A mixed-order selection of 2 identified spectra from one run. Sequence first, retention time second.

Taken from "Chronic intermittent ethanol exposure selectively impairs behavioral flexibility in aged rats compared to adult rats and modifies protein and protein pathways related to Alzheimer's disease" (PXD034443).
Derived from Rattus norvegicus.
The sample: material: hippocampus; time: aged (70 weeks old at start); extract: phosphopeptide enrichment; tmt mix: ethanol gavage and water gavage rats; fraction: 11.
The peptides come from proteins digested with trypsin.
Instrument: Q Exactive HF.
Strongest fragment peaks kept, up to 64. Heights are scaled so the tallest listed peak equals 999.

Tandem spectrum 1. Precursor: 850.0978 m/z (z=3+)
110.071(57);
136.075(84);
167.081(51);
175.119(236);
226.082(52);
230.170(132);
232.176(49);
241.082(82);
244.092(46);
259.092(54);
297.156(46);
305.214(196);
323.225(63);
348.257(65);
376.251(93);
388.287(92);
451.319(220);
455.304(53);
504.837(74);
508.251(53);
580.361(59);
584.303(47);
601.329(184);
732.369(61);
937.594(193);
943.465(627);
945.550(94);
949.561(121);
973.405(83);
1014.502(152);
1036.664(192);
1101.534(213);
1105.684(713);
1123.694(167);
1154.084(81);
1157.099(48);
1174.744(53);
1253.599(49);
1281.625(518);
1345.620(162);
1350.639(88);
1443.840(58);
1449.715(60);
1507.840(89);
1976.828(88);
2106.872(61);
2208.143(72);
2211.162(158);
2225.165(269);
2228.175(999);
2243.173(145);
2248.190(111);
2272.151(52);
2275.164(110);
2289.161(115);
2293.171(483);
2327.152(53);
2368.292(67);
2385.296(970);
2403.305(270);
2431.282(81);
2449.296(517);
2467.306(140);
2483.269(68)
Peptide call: [+304.2071]-AK[+304.2071]EVS[+79.9663]PM[+15.9949]SAPNMPSIER
Assignment confidence: 98%
Peak identities: 175.119 y1, 601.329 y5, 732.369 y6, 943.465 y8, 1014.502 y9, 1101.534 y10, 1345.620 y12, 376.251 b1, 937.594 b3, 1036.664 b4, 584.303 y5-NH3, 1281.625 y12-CH4SO, 1105.684 b5-H3PO4, 1507.840 b9-H3PO4, 348.257 a1, 305.214 tag ion
Recorded at 74.1 min

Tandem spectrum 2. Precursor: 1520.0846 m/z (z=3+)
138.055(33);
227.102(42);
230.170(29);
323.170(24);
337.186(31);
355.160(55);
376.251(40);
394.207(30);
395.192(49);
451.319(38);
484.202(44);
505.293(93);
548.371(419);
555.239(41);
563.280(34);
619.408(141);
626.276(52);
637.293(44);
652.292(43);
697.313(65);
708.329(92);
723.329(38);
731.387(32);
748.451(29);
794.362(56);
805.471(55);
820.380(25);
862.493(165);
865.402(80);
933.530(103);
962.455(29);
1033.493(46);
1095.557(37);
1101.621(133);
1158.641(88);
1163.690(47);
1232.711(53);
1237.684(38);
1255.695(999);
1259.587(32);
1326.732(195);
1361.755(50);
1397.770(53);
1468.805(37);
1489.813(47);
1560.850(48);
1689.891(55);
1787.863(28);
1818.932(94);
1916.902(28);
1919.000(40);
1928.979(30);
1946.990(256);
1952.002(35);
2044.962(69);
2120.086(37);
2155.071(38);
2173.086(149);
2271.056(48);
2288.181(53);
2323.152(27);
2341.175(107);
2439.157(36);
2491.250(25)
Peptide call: [+304.2071]-AEPEK[+304.2071]S[+79.9663]EGAAEEQPEPAPAPEQEAAAPGPAAGGEAPK[+304.2071]
Assignment confidence: 99%
Peak identities: 451.319 y1, 548.371 y2, 619.408 y3, 748.451 y4, 805.471 y5, 862.493 y6, 933.530 y7, 1101.621 y9, 1158.641 y10, 1255.695 y11, 1326.732 y12, 1397.770 y13, 1468.805 y14, 1952.002 y18, 2120.086 y20, 2288.181 y22, 376.251 b1, 505.293 b2, 731.387 b4, 1163.690 b5, 1787.863 b11, 1916.902 b12, 2044.962 b13, 2271.056 b15, 2439.157 b17, 1237.684 y11-H2O, 1232.711 b6-H3PO4, 1361.755 b7-H3PO4, 1489.813 b9-H3PO4, 1560.850 b10-H3PO4, 1689.891 b11-H3PO4, 1818.932 b12-H3PO4, 1946.990 b13-H3PO4, 2173.086 b15-H3PO4, 2341.175 b17-H3PO4, 227.102 internal-EP, 323.170 internal-APGP, 337.186 internal-PAPA, 355.160 internal-EQP, 394.207 internal-PGPAA, 395.192 internal-PEPA, 484.202 internal-EEQP, 555.239 internal-PEQEA, 563.280 internal-PEPAPA, 626.276 internal-PEQEAA, 652.292 internal-PAPEQE
Recorded at 74.9 min